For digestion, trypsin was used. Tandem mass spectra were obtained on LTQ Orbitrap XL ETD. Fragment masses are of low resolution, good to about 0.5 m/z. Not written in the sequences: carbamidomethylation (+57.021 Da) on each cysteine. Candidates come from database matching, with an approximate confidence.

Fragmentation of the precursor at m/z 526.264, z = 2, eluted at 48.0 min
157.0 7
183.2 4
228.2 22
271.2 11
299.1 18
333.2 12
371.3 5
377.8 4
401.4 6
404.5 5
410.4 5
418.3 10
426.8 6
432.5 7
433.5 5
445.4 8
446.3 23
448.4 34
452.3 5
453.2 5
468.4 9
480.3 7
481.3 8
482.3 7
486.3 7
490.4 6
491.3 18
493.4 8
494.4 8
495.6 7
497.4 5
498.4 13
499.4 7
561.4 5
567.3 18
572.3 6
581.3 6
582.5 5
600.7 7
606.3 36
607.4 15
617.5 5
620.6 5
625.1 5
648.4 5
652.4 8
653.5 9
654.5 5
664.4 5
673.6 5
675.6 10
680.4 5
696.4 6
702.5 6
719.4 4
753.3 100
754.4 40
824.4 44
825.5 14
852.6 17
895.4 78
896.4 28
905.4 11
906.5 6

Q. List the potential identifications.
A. {"GVAAFDSAWK": "near certain, 99%"}

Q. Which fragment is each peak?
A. b2 at 157.0, b3 at 228.2, a4 at 271.2, b4 at 299.1, y2 at 333.2, a5 at 418.3, b5 at 446.3, y8++ at 448.4, y4 at 491.3, b6 at 561.4, y5 at 606.3, y5 M+1 at 607.4, b7 at 648.4, b8 at 719.4, y6 at 753.3, y6 M+1 at 754.4, y7 at 824.4, y7 M+1 at 825.5, y8 at 895.4, y8 M+1 at 896.4, b9 at 905.4, b9 M+1 at 906.5

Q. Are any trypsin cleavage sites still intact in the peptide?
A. It has none.